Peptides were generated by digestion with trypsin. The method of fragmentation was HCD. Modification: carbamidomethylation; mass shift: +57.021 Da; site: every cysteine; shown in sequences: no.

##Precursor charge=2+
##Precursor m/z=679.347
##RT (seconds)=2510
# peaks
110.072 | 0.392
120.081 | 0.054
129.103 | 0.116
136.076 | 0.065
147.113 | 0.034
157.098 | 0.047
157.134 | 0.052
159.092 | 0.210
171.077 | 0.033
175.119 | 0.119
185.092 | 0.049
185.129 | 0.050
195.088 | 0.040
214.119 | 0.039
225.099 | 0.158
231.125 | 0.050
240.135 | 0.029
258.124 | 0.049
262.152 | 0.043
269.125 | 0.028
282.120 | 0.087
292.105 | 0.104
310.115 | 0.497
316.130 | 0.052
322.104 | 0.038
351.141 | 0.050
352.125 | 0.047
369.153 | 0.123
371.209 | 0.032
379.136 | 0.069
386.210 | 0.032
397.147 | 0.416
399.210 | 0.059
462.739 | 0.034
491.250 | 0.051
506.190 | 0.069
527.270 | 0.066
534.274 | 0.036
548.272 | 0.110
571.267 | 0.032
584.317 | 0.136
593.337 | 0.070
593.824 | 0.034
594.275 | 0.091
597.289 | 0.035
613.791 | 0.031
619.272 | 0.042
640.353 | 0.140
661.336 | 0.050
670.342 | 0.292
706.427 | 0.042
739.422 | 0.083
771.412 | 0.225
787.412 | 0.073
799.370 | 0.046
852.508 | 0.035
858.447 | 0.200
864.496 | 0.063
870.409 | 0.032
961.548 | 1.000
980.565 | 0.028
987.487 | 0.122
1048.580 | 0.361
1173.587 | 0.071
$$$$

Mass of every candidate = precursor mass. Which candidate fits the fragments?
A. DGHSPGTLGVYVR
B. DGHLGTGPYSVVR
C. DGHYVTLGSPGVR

A - DGHSPGTLGVYVR.

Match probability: 0.99
Peak assignments: Imm-H (110.072); internal-GV-CO (129.103); Imm-Y (136.076); internal-GV (157.098); y1 (175.119); internal-SP (185.092); internal-GH (195.088); internal-HS (225.099); a3 (282.120); b3-H2O (292.105); b3 (310.115); a4 (369.153); b4-H2O (379.136); b4 (397.147); y11-H2O(2+) (584.317); y5 (593.337); p-H2O(2+) (670.342); y6 (706.427); y8 (864.496); y9 (961.548); y10 (1048.580)